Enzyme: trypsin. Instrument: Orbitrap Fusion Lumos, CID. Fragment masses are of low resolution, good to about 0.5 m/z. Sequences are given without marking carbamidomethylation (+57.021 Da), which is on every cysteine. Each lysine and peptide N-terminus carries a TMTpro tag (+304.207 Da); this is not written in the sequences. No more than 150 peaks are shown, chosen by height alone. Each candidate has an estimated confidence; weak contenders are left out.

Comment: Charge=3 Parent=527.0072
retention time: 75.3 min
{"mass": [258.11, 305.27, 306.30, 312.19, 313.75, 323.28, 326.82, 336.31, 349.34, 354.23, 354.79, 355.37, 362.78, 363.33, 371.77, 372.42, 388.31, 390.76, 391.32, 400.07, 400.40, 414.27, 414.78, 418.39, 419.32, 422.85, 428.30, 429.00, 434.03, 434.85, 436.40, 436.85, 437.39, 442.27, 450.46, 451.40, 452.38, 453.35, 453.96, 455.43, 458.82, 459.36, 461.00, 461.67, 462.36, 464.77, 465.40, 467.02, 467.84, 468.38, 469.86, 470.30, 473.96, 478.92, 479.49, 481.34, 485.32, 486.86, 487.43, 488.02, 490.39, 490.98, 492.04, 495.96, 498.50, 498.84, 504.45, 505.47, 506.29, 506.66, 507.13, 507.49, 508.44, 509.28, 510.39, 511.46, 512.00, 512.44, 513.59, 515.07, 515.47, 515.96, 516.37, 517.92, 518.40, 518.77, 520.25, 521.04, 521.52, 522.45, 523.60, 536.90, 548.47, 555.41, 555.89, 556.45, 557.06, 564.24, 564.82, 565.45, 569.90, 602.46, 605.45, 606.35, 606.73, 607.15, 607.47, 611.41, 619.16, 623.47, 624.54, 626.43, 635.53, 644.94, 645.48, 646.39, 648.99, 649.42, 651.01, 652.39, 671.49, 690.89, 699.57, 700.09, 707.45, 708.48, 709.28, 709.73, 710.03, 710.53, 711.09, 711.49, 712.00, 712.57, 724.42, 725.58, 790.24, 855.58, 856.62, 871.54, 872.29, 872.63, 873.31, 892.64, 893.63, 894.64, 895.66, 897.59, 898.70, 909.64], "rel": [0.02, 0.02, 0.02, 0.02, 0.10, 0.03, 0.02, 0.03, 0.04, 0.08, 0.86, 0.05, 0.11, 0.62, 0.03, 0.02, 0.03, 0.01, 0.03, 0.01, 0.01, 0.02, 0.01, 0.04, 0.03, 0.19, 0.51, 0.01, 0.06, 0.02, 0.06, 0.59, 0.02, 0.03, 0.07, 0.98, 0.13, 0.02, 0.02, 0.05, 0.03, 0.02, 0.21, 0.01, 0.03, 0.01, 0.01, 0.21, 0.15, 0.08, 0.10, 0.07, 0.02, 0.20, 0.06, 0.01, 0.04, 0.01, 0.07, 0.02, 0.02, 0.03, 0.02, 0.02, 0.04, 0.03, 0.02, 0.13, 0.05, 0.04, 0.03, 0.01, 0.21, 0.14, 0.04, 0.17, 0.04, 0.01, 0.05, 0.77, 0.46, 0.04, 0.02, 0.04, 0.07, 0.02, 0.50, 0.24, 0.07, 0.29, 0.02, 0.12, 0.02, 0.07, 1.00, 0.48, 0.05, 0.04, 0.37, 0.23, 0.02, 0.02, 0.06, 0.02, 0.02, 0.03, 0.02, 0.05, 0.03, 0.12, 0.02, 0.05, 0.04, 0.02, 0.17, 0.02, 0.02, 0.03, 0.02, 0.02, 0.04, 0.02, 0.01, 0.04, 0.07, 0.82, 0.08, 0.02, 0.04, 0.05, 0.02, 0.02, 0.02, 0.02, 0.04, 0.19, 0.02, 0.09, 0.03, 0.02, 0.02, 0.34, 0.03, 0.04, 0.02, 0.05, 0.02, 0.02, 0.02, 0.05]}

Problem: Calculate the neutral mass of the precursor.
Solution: 1578.000 Da, found by subtracting 1.00728 from the m/z and multiplying the difference by 3.

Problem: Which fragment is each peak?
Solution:
- y1, 451.40
- y2, 522.45
- y3, 623.47
- b3, 645.48
- b5, 855.58
- b5++, 428.30
- b6++, 478.92
- b8++, 564.82
- y2-NH3, 505.47
- b6-H2O++, 469.86
- b8-H2O++, 555.89
- y4++ or b4-H2O++, 362.78
- y1 13C, 452.38
- y2-NH3 13C, 506.29
- y2 13C, 523.60
- y3 13C, 624.54
- b3 13C, 646.39
- b5 13C, 856.62

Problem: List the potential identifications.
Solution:
  NILPITTAK - 98%

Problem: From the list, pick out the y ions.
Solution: y1, y2 and y3.

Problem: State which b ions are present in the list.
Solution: b3, b5, b6 and b8.

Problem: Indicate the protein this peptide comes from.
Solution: Terminal uridylyltransferase 7 (TUT7, Q5VYS8), residues 1095 to 1103; it is shared, with other genes numbering 1.